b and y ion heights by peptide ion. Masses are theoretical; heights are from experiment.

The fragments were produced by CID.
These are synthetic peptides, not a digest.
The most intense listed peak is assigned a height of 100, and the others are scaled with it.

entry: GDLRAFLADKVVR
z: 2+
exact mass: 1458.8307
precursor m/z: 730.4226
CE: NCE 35
#m/z|intensity|Ion
501.351|10|y4
644.398|100|y11²⁺
959.495|5|b9
1018.604|2|y9
//

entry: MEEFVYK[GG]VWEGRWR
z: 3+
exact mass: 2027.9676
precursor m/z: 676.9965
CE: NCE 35
#m/z|intensity|Ion
261.090|6|b2
390.133|4|b3
445.225|2|y6²⁺
494.759|2|y7²⁺
537.201|2|b4
615.828|6|y8²⁺
636.270|2|b5
697.360|28|y9²⁺
746.894|22|y10²⁺
820.428|39|y11²⁺
884.950|100|y12²⁺
949.471|15|y13²⁺
//

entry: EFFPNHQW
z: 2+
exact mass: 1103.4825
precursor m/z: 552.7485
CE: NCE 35
#m/z|intensity|Ion
205.097|5|y1
277.118|11|b2
333.156|2|y2
341.159|37|y5²⁺
414.693|32|y6²⁺
424.187|8|b3
450.704|4|b7²⁺
470.215|3|y3
521.239|3|b4
584.258|5|y4
681.310|100|y5
828.379|15|y6
900.400|4|b7
//

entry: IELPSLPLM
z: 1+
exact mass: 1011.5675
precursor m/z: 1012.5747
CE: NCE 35
#m/z|intensity|Ion
356.218|2|b3
360.195|10|y3
453.271|1|b4
473.279|3|y4
540.303|15|b5
653.387|100|b6
657.364|42|y6
750.440|3|b7
770.448|25|y7
863.524|13|b8
//

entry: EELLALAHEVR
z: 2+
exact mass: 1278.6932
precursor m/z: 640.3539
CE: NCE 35
#m/z|intensity|Ion
259.092|9|b2
274.187|23|y2
306.167|2|y5²⁺
362.709|4|y6²⁺
372.177|14|b3
398.227|9|y7²⁺
403.230|15|y3
439.243|7|b8²⁺
454.769|18|y8²⁺
485.261|5|b4
503.764|5|b9²⁺
511.311|41|y9²⁺
540.289|51|y4
553.298|5|b10²⁺
556.298|15|b5
575.833|21|y10²⁺
611.326|100|y5
669.382|6|b6
724.410|66|y6
740.419|6|b7
795.447|90|y7
877.478|9|b8
908.531|30|y8
1006.520|23|b9
1021.615|10|y9
1105.589|11|b10
//

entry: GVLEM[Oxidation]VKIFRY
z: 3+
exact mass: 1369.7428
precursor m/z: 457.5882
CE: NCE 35
#m/z|intensity|Ion
157.097|4|b2
551.292|13|y8²⁺
598.335|1|y4
607.834|100|y9²⁺
//

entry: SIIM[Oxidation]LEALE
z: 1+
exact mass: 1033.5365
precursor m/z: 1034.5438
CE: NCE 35
#m/z|intensity|Ion
461.243|11|b4
574.327|16|b5
703.370|15|b6
721.344|4|y6
774.407|56|b7
834.428|5|y7
887.491|100|b8
//